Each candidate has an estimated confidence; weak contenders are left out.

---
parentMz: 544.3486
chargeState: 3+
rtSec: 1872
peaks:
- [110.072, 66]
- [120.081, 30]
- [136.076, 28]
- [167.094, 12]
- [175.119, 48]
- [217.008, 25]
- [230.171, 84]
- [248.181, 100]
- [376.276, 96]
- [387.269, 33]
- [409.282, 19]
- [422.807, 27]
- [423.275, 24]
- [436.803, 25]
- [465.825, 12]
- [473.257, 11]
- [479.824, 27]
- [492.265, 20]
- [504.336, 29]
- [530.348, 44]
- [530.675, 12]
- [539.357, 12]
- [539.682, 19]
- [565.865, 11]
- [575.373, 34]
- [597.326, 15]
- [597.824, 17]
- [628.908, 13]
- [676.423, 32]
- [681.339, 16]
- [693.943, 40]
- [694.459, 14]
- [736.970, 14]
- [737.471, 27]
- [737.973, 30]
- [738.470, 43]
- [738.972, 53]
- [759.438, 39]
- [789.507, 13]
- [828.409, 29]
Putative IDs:
1. (+229.16)-K(+229.16)VSVPSTVISR, 0.90
PTMs: a TMT 6/10/11-plex tag on the N-terminus and a TMT 6/10/11-plex tag on K1
Calculated monoisotopic mass: 1630.0183 Da
Matched intensity: 19%
Backbone bonds with an ion: 4 of 10
Protein: Ankyrin repeat domain-containing protein 17 (Ankrd17, A0A8I6AAR9)
Protein positions: 1739-1749
Interpreted peaks: 175.119 -> y(1) | 759.438 -> y(7) | 387.269 -> b(3)++ | 436.803 -> b(4)++ | 628.908 -> b(8)++ | 230.171 -> tag ion

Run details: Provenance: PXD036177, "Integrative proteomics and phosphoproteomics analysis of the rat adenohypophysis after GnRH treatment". This one is from Rattus norvegicus. Sample conditions: material: adenohypophysis; multiplexed conditions: negative control and GnRH (gonadorelin) treated. Protease used: trypsin. Acquisition details: instrument Q Exactive HF, fragmentation HCD.